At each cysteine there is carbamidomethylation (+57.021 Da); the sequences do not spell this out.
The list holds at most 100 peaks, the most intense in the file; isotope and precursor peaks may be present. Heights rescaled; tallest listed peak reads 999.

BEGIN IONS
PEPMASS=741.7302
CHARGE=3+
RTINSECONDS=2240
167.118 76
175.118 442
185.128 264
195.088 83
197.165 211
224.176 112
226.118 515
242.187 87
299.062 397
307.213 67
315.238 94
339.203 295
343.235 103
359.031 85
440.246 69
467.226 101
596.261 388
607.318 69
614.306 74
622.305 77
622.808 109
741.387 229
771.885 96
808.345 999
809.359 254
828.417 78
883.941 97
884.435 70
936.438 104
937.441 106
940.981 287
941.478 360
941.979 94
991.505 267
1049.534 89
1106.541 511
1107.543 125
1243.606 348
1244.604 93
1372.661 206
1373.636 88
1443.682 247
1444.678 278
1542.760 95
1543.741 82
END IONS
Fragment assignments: y1 at 175.12 | int HG at 195.09 | b2-H2O at 224.18 | int PQ at 226.12 | b2 at 242.19 | a3 at 315.24 | int PQI at 339.20 | b3 at 343.24 | y3 at 467.23 | y4 at 596.26 | y10^2 at 622.31 | y10^2 M+1 at 622.81 | y13^2 at 771.89 | y6 at 808.35 | y14^2 at 828.42 | y15-NH3^2 at 883.94 | y15-NH3^2 M+1 at 884.44 | y7 at 936.44 | y7 M+1 at 937.44 | y16^2 at 940.98 | y16^2 M+1 at 941.48 | y16^2 M+2 at 941.98 | y17^2 at 991.51 | y8 at 1049.53 | y9 at 1106.54 | y9 M+1 at 1107.54 | y10 at 1243.61 | y10 M+1 at 1244.60 | y11 at 1372.66 | y12 at 1443.68 | y12 M+1 at 1444.68 | y13 at 1542.76
Candidate: KITPQIVAEHGLKPDEYER
Match confidence: confident, 99%
PTMs: none
Formula: C99H159N27O31
Mass error: -0.3 ppm
Intensity explained: 78%
Backbone bonds with an ion: 14 of 18
Precursor neutral mass: 2222.169 Da
Order not fixed by the main ion series: K1-I2, P4-Q5, P14-D15, Y17-E18

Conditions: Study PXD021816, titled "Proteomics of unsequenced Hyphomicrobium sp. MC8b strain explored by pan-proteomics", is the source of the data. Organism: Hyphomicrobium sp. MC8b. Differential label-free shotgun proteomics of the unsequenced dichloromethane-degrading bacterium Hyphomicrobium sp. MC8b grown with dichloromethane or methanol as sole carbon source (five biological replicates each in the study), searched against a pan-proteome database of 13 Hyphomicrobium genomes. The aim was to identify proteins needed for dichloromethane degradation, notably the DcmA dehalogenase. Proteins were subjected to digestion with trypsin. The mass spectrometer used for acquisition was Q Exactive HF.